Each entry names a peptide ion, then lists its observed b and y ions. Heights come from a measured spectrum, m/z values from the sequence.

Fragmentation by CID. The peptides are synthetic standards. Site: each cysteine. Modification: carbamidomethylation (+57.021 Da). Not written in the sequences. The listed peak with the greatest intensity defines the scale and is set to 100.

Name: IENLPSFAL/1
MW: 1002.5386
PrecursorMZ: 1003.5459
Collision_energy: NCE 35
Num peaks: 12
350.207 1 y3
357.177 2 b3
437.239 1 y4
470.261 2 b4
534.292 100 y5
567.314 1 b5
647.376 6 y6
654.346 3 b6
761.419 5 y7
801.414 33 b7
872.451 43 b8
890.462 3 y8

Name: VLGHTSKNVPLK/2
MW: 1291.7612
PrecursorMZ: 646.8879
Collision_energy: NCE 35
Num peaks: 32
213.160 2 b2
260.197 4 y2
270.181 1 b3
298.164 1 b6(2+)
349.732 1 y6(2+)
357.250 64 y3
362.211 1 b7(2+)
393.248 1 y7(2+)
407.240 15 b4
419.233 2 b8(2+)
443.771 2 y8(2+)
456.318 7 y4
468.767 4 b9(2+)
508.288 19 b5
512.301 28 y9(2+)
517.293 11 b10(2+)
540.812 99 y10(2+)
570.361 10 y5
573.835 34 b11(2+)
595.320 6 b6
597.354 22 y11(2+)
698.456 9 y6
723.415 6 b7
785.488 39 y7
837.458 6 b8
886.536 59 y8
936.526 100 b9
1023.595 4 y9
1033.579 3 b10
1080.616 19 y10
1146.663 16 b11
1193.700 1 y11

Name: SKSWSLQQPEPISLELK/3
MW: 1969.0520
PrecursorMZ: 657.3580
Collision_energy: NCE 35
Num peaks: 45
195.123 1 y3(2+)
216.134 4 b2
245.126 1 b4(2+)
260.197 4 y2
288.642 1 b5(2+)
295.181 1 y5(2+)
303.166 2 b3
345.184 1 b6(2+)
389.239 2 y3
400.250 18 y7(2+)
409.214 7 b7(2+)
464.771 10 y8(2+)
473.243 26 b8(2+)
489.246 12 b4
502.324 1 y4
513.297 77 y9(2+)
521.769 2 b9(2+)
576.278 4 b5
577.327 33 y10(2+)
586.291 30 b10(2+)
589.356 10 y5
634.817 2 b11(2+)
641.356 11 y11(2+)
689.362 13 b6
691.359 3 b12(2+)
697.898 4 y12(2+)
702.440 4 y6
734.875 1 b13(2+)
741.414 10 y13(2+)
791.417 1 b14(2+)
799.492 100 y7
817.420 22 b7
834.454 2 y14(2+)
855.938 4 b15(2+)
877.970 11 y15(2+)
912.481 3 b16(2+)
928.535 7 y8
945.479 42 b8
1025.588 62 y9
1042.532 1 b9
1153.646 3 y10
1171.574 10 b10
1268.627 1 b11
1281.705 1 y11
1381.711 1 b12

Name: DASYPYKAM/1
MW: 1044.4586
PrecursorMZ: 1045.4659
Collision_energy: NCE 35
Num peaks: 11
349.190 8 y3
437.167 1 b4
512.254 2 y4
534.219 2 b5
609.307 81 y5
697.283 5 b6
772.370 22 y6
825.378 15 b7
859.402 14 y7
896.415 100 b8
930.439 57 y8

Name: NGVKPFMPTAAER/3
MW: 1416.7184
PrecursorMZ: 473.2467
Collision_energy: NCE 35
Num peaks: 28
172.072 1 b2
175.119 1 y1
200.121 1 b4(2+)
223.622 1 y4(2+)
271.140 5 b3
274.145 1 y5(2+)
304.162 1 y2
322.672 53 y6(2+)
375.199 7 y3
387.702 40 b7(2+)
388.192 40 y7(2+)
399.235 1 b4
436.228 4 b8(2+)
446.236 6 y4
461.726 43 y8(2+)
486.752 4 b9(2+)
496.288 1 b5
510.253 1 y9(2+)
522.271 4 b10(2+)
547.283 4 y5
574.300 6 y10(2+)
623.834 1 y11(2+)
643.356 15 b6
644.336 35 y6
652.345 1 y12(2+)
774.397 100 b7
775.377 24 y7
972.497 1 b9

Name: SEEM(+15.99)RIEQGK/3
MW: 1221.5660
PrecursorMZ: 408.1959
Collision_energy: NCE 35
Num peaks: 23
147.113 1 y1
166.600 1 y3(2+)
204.134 1 y2
217.082 21 b2
231.121 1 y4(2+)
287.663 1 y5(2+)
325.134 1 b5(2+)
332.193 2 y3
346.124 3 b3
365.714 4 y6(2+)
381.676 5 b6(2+)
439.232 17 y7(2+)
446.197 2 b7(2+)
461.235 4 y4
493.160 1 b4
503.753 100 y8(2+)
510.227 1 b8(2+)
538.737 1 b9(2+)
568.274 13 y9(2+)
574.320 1 y5
649.261 1 b5
762.345 1 b6
891.388 1 b7

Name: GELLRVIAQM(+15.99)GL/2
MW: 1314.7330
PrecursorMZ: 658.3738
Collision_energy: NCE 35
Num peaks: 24
187.071 1 b2
189.123 1 y2
300.155 2 b3
336.159 21 y3
413.239 1 b4
464.217 25 y4
490.798 5 b9(2+)
508.800 2 y9(2+)
535.254 70 y5
564.316 31 b10(2+)
569.341 8 b5
592.826 34 b11(2+)
629.863 1 y11(2+)
648.339 8 y6
668.409 9 b6
747.407 6 y7
781.493 100 b7
852.530 55 b8
903.508 6 y8
980.589 34 b9
1016.592 2 y9
1127.624 1 b10
1129.676 1 y10
1184.646 1 b11

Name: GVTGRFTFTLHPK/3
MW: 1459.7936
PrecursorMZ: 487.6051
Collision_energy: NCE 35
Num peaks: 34
147.113 1 y1
157.097 4 b2
191.116 1 y3(2+)
236.137 1 b5(2+)
244.166 3 y2
247.658 1 y4(2+)
258.145 1 b3
298.182 3 y5(2+)
309.672 1 b6(2+)
315.166 1 b4
360.195 2 b7(2+)
371.716 3 y6(2+)
381.224 1 y3
422.240 1 y7(2+)
433.730 2 b8(2+)
471.267 1 b5
484.253 1 b9(2+)
494.309 3 y4
540.795 1 b10(2+)
573.825 1 y9(2+)
595.356 8 y5
602.335 12 y10(2+)
609.325 6 b11(2+)
618.336 1 b6
652.859 100 y11(2+)
657.851 1 b12(2+)
702.393 1 y12(2+)
719.383 2 b7
742.425 3 y6
843.472 1 y7
866.452 1 b8
967.500 1 b9
990.541 1 y8
1080.584 1 b10

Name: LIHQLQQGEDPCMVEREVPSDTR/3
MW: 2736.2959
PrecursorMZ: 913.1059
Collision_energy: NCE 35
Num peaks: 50
276.167 12 y2
288.143 1 y5(2+)
364.234 4 b3
367.221 1 b6(2+)
391.194 1 y3
402.198 1 y7(2+)
431.251 1 b7(2+)
480.249 2 y8(2+)
492.293 7 b4
524.283 1 b9(2+)
544.770 1 y9(2+)
575.278 5 y5
594.304 2 y10(2+)
605.377 9 b5
630.323 1 b11(2+)
674.347 3 y6
710.338 1 b12(2+)
733.436 8 b6
739.840 2 y12(2+)
775.858 3 b13(2+)
788.366 100 y13(2+)
803.389 3 y7
825.392 3 b14(2+)
845.880 13 y14(2+)
861.494 12 b7
889.914 6 b15(2+)
918.516 1 b8
938.912 21 y16(2+)
959.490 1 y8
1002.941 10 y17(2+)
1032.485 3 b17(2+)
1047.558 4 b9
1066.970 8 y18(2+)
1082.020 17 b18(2+)
1088.533 1 y9
1123.512 25 y19(2+)
1130.546 2 b19(2+)
1162.585 28 b10
1174.062 1 b20(2+)
1187.542 17 y20(2+)
1187.601 17 y10
1231.576 54 b21(2+)
1256.071 6 y21(2+)
1259.638 1 b11
1282.099 1 b22(2+)
1419.669 1 b12
1550.709 1 b13
1575.725 2 y13
1649.777 1 b14
1778.820 1 b15

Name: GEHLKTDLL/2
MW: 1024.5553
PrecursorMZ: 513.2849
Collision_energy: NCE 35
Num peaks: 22
187.071 2 b2
219.111 1 b4(2+)
245.186 6 y2
283.158 1 b5(2+)
295.181 1 y5(2+)
324.130 16 b3
333.682 1 b6(2+)
351.723 1 y6(2+)
360.213 1 y3
391.196 7 b7(2+)
420.253 100 y7(2+)
437.214 17 b4
447.738 77 b8(2+)
461.261 2 y4
484.774 2 y8(2+)
565.309 6 b5
589.356 20 y5
666.357 3 b6
702.440 22 y6
781.384 13 b7
839.499 5 y7
894.468 14 b8

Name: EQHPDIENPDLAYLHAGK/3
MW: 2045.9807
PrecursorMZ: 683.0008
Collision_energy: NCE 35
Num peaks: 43
204.134 2 y2
258.108 3 b2
263.161 1 y5(2+)
275.171 10 y3
344.692 4 y6(2+)
380.211 8 y7(2+)
395.167 13 b3
412.230 22 y4
425.190 1 b7(2+)
436.753 35 y8(2+)
482.212 3 b8(2+)
492.220 1 b4
494.267 1 y9(2+)
525.314 25 y5
530.738 1 b9(2+)
542.793 66 y10(2+)
588.252 11 b10(2+)
599.814 18 y11(2+)
607.247 4 b5
644.794 12 b11(2+)
664.336 6 y12(2+)
688.378 34 y6
720.331 7 b6
720.878 7 y13(2+)
759.415 66 y7
761.844 7 b13(2+)
818.386 7 b14(2+)
826.918 100 y15(2+)
849.374 6 b7
872.499 25 y8
886.916 12 b15(2+)
895.447 33 y16(2+)
922.434 12 b16(2+)
963.417 19 b8
987.526 9 y9
1060.469 1 b9
1084.579 14 y10
1175.496 7 b10
1198.621 3 y11
1288.580 1 b11
1327.664 1 y12
1359.618 1 b12
1635.765 1 b14

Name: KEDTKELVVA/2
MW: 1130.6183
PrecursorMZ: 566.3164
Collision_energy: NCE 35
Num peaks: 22
189.123 5 y2
258.145 4 b2
288.192 2 y3
366.182 14 b6(2+)
373.172 6 b3
380.234 1 y7(2+)
401.276 2 y4
422.724 4 b7(2+)
472.258 26 b8(2+)
474.219 5 b4
502.269 5 y9(2+)
521.793 100 b9(2+)
530.318 27 y5
602.314 4 b5
658.413 2 y6
731.357 6 b6
759.461 7 y7
844.441 8 b7
874.488 7 y8
943.509 33 b8
1003.531 20 y9
1042.578 1 b9

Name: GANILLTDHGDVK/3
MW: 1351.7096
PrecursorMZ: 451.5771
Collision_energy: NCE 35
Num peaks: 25
129.066 4 b2
147.113 1 y1
181.108 1 y3(2+)
243.109 17 b3
246.181 48 y2
278.148 2 y5(2+)
335.661 5 y6(2+)
356.193 41 b4
361.208 1 y3
386.185 28 y7(2+)
418.230 1 y4
442.727 70 y8(2+)
469.277 14 b5
496.762 1 b10(2+)
554.275 31 b11(2+)
555.811 100 y10(2+)
582.361 12 b6
648.351 1 y12(2+)
670.315 1 y6
683.409 2 b7
771.363 3 y7
798.436 1 b8
884.447 1 y8
997.531 1 y9
1107.543 1 b11

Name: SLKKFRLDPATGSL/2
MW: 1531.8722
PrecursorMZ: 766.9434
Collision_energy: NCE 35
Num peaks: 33
219.134 1 y2
276.155 1 y3
329.218 1 b3
377.203 3 y4
437.287 1 b7(2+)
448.240 1 y5
457.313 1 b4
465.256 1 y9(2+)
494.801 1 b8(2+)
543.327 1 b9(2+)
545.293 51 y6
578.846 6 b10(2+)
602.838 2 y11(2+)
604.382 3 b5
629.369 16 b11(2+)
657.880 12 b12(2+)
660.320 3 y7
666.885 8 y12(2+)
701.396 100 b13(2+)
723.427 2 y13(2+)
760.483 2 b6
773.404 1 y8
873.567 4 b7
929.505 3 y9
988.594 89 b8
1076.573 9 y10
1085.647 1 b9
1156.684 4 b10
1204.668 7 y11
1257.731 1 b11
1314.753 1 b12
1332.763 1 y12
1401.785 1 b13